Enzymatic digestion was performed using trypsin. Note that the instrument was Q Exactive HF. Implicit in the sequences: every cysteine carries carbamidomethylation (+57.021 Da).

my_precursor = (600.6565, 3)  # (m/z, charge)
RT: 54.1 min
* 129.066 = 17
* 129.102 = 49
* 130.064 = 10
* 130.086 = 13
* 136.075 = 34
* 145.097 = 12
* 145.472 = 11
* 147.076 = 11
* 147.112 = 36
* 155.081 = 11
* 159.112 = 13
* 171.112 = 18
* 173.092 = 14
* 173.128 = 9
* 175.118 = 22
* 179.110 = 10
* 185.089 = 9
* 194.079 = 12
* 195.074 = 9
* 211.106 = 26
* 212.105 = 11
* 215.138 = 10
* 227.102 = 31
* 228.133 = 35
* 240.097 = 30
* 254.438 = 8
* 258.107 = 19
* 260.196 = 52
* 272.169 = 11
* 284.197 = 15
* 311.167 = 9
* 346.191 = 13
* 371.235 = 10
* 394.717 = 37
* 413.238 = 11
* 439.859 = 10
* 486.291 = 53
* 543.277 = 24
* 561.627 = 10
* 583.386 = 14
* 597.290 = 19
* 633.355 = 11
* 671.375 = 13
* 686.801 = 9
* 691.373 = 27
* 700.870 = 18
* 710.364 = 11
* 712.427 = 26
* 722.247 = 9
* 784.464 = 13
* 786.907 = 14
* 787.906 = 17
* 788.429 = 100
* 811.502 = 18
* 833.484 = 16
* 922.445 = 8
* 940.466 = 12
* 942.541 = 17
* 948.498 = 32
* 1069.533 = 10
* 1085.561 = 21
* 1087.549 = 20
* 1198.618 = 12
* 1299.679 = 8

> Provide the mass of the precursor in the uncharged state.
The m/z less the proton mass (1.00728), all multiplied by 3, is 1798.948 Da.

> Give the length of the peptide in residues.
Residues: 16.

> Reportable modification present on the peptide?
Negative.

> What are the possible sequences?
VQTATTLHDSLFPEIK
Confidence: 99%

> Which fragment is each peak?
129.102 y1-H2O+ | 130.086 y1-NH3+ | 147.112 y1+ | 211.106 b2-NH3+ | 228.133 b2+ | 260.196 y2+ | 311.167 b3-H2O+ | 371.235 y3-H2O+ | 486.291 y4+ | 543.277 y9++ | 633.355 y5+ | 700.870 y12++ | 786.907 y14++ | 833.484 y7+ | 948.498 y8+ | 1085.561 y9+ | 1198.618 y10+ | 1299.679 y11+

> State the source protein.
Uncharacterized protein (ASPBRDRAFT_119451, A0A1L9USW0), residues 726 to 741.

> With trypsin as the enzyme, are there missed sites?
None were missed.

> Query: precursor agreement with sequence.
The calculated value is m/z 600.6561, and the resulting error is +0.6 ppm.